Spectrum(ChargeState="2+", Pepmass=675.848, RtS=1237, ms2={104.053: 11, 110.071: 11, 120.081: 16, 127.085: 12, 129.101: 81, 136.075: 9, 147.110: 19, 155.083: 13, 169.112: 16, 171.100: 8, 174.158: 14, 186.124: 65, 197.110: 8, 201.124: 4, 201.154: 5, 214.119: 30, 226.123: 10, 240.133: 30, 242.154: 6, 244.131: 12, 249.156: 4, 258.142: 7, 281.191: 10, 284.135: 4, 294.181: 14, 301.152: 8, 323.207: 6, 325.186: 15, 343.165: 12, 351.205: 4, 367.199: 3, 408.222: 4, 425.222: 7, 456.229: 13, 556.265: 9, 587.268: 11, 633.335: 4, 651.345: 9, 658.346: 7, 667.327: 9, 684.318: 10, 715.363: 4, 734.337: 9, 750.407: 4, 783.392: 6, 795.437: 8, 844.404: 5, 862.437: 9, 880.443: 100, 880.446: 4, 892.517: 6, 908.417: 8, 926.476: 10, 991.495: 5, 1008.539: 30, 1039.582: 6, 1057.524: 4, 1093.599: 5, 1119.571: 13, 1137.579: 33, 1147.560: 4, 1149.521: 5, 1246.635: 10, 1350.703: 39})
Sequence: NVEKPVQMMFK
Probability correct: 99%
Could also be: none
Elemental formula: C60H99N15O16S2
Calculated mass: 1349.6836 Da
Matched intensity: 58%
Bonds covered: 8 of 10
Precursor neutral mass: 1349.681 Da
Residues the ladder does not order: N1-V2, F10-K11
Explained peaks:
  104.053 Imm-M
  120.081 Imm-F
  129.101 y1-H2O
  186.124 a2
  214.119 b2
  294.181 y2
  325.186 b6-H2O++
  343.165 b3
  425.222 y3
  456.229 PVQM internal
  556.265 y4
  587.268 PVQMM internal
  684.318 y5
  734.337 PVQMMF internal
  783.392 y6
  795.437 b7
  880.443 y7
  926.476 b8
  1008.539 y8
  1057.524 b9
  1119.571 y9-H2O
  1137.579 y9

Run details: Enzyme used for proteolysis: trypsin.